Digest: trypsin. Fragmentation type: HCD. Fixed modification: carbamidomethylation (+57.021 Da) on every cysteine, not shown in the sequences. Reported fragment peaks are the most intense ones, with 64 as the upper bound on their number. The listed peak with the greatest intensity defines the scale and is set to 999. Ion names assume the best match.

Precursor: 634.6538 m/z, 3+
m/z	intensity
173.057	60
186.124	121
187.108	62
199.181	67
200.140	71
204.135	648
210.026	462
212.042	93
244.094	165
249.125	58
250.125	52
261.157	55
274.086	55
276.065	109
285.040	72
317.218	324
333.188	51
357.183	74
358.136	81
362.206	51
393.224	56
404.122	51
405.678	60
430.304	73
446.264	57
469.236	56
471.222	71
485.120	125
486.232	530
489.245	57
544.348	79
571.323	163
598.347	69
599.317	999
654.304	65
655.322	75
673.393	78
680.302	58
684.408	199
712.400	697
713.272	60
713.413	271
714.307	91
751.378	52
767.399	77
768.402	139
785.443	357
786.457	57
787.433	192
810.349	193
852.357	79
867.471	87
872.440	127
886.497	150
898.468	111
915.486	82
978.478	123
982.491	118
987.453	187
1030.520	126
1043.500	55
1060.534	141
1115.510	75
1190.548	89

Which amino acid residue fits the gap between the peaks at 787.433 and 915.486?
The peaks are 128.053 apart, matching glutamine (Q) with residue mass 128.059.

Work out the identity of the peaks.
599.317 b5+; 712.400 b6+; 204.135 y2+; 486.232 b4+; 317.218 y3+; 684.408 a6+; 787.433 y7+; 987.453 b8+; 244.094 int DQ; 571.323 a5+; 872.440 b7+; 1030.520 y9+; 186.124 y2-H2O+; 898.468 y8-NH3+; 276.065 int CD; 1190.548 y10+; 915.486 y8+; 358.136 int DQN; 544.348 y5+; 673.393 y6+; 1115.510 b9+; 357.183 b3+; 430.304 y4+; 471.222 int NENI; 187.108 y2-NH3+; 404.122 int CDQ

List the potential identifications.
  RAEEILCDQNENIIGK [confident, 99%]

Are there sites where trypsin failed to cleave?
No cut occurred after R1, so the count is 1.

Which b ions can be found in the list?
b3, b4, b5, b6, b7, b8 and b9.

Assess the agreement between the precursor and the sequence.
Calculated m/z 634.6510 implies an error of +4.4 ppm.